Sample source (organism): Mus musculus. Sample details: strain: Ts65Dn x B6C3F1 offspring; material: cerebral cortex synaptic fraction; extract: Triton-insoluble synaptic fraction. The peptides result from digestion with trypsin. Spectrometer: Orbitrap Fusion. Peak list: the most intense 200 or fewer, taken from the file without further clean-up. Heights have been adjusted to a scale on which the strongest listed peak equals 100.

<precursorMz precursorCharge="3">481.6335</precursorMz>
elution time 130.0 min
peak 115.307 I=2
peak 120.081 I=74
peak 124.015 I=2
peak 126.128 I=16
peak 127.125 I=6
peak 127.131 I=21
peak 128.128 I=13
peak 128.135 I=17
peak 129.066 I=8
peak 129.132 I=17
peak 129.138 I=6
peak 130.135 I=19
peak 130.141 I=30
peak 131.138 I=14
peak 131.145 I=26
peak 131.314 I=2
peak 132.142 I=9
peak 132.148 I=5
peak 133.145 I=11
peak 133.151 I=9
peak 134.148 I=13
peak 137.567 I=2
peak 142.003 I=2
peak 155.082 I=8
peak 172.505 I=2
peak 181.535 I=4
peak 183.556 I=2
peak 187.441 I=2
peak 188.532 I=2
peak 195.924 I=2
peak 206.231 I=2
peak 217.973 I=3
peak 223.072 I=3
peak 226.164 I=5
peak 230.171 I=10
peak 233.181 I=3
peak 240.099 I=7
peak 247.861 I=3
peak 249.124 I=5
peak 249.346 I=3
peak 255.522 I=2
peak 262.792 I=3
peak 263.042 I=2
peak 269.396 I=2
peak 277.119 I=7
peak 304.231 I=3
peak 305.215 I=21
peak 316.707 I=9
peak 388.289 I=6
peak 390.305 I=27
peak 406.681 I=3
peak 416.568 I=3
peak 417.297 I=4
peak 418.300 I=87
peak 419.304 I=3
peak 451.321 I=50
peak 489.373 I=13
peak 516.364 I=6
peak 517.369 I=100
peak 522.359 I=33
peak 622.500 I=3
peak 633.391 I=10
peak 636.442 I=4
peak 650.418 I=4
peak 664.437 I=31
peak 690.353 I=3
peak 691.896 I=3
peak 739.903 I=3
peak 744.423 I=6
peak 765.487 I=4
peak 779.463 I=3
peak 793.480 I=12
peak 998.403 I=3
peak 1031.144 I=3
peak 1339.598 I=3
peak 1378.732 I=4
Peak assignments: 517.37: b2; 418.30: b1; 120.08: F immonium; 451.32: y1; 522.36: y2; 664.44: b3; 130.14: reporter ion; 390.31: a1; 131.15: reporter ion; 305.22: intact tag; 127.13: reporter ion; 130.14: reporter ion; 129.13: reporter ion; 128.14: reporter ion; 126.13: reporter ion; 131.14: reporter ion; 134.15: reporter ion; 489.37: a2; 128.13: reporter ion; 793.48: b4; 133.15: reporter ion; 633.39: y3-NH3; 133.15: reporter ion; 132.14: reporter ion; 277.12: internal-FE; 127.13: reporter ion; 129.14: reporter ion; 132.15: reporter ion; 249.12: internal-FE-CO; 226.16: y1++; 765.49: a4; 636.44: a3; 650.42: y3; 419.30: b1 iso1; 779.46: y4
Assignment: (tmtpro)-LVFEQAK(tmtpro)
Confidence: 99%
Modifications: a TMTpro tag on the N-terminus and a TMTpro tag on K7 | Monoisotopic mass: 1441.8790 Da | Precursor mass error: -0.2 ppm | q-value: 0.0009 | From protein: Protein Niban 2 (Niban2, Q8R1F1) | Location: 278-284 | Measured neutral mass: 1441.879 Da